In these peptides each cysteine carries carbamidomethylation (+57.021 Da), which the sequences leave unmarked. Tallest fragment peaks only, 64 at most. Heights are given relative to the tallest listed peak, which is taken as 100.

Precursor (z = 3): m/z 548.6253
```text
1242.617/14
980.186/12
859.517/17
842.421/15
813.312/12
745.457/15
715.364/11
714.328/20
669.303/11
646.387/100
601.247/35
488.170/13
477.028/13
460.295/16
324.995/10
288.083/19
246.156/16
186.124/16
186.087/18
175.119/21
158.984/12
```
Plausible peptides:
1. IDGDAELANVVSTLAR [0.90]
Molecular formula: C69H118N20O26; Calculated monoisotopic mass: 1642.8526 Da; Precursor error: +0.9 ppm; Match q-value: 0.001; Neutral mass: 1642.854 Da
Matched peaks: 175.119 is y1 | 246.156 is y2 | 646.387 is y6 | 745.457 is y7 | 601.247 is b6 | 714.328 is b7 | 186.087 is internal AN | 288.083 is internal DGD

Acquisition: Derived from Cupriavidus metallidurans CH34. Sample details: medium: Tris-buffered mineral salt medium with sodium gluconate. The proteins were cleaved with trypsin. Instrument used: Orbitrap Exploris 480. Fragmentation used: HCD.